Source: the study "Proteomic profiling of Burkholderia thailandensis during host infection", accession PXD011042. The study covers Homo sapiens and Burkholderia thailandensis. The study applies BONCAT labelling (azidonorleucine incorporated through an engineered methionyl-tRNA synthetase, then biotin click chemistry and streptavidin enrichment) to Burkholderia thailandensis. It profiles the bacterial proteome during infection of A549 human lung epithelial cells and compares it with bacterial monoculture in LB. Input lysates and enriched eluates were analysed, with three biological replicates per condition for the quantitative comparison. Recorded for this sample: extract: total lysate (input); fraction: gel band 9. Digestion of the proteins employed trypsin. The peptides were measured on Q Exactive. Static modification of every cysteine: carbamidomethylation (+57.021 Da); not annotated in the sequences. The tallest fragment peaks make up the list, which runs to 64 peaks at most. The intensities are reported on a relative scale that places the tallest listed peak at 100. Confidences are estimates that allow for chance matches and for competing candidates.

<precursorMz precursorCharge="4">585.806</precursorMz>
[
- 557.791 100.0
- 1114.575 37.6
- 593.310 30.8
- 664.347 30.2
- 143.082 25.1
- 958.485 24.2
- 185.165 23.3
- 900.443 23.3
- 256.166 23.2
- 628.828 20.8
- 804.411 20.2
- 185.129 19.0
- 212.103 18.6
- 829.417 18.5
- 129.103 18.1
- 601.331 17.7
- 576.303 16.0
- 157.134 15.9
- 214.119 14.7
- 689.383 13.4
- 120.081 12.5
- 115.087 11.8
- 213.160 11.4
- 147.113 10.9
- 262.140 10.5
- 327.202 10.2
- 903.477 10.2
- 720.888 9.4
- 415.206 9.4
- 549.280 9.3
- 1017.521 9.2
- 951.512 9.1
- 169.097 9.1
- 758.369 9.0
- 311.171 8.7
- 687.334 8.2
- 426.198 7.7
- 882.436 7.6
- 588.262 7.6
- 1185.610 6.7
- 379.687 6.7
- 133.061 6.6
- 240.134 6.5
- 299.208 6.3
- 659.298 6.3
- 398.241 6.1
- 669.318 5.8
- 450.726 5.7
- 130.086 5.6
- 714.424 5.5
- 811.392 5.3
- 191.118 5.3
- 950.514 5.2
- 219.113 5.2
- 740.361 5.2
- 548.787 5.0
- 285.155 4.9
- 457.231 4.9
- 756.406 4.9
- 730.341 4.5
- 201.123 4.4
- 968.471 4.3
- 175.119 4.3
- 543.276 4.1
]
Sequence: EKSDQVAAALAAAPNVDLGKEDK (prob. 99%)
Monoisotopic mass: 2339.1969 Da | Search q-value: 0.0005 | From protein: Ankyrin repeats family protein (C7S16_1009, A0AAW9D1P8) | Residues: 81-103 | Organism: Burkholderia thailandensis | Stretches of unproven order: E1-Q5, G19-E21
Fragment annotation:
y1	147.11
y2	262.14
y5	576.30
y6	689.38
y7	804.41
y8	903.48
y9	1017.52
y10	1114.58
y10++	557.79
y11	1185.61
y11++	593.31
y12++	628.83
y13++	664.35
y14++	720.89
y15++	756.41
b5	588.26
b6	687.33
b7	758.37
b7++	379.69
b8++	415.21
b9	900.44
b9++	450.73
y1-H2O	129.10
y1-NH3	130.09
y10-H2O++	548.79
y10-NH3++	549.28
b2-H2O	240.13
b6-H2O	669.32
b7-H2O	740.36
b8-H2O	811.39
b9-H2O	882.44
int AA-CO	115.09
int AA	143.08
int AL-CO	157.13
int AP	169.10
int AL	185.13
int PN	212.10
int NV	214.12
int AAL	256.17
int LGK	299.21
int PNV	311.17
int AAAL	327.20
int PNVD	426.20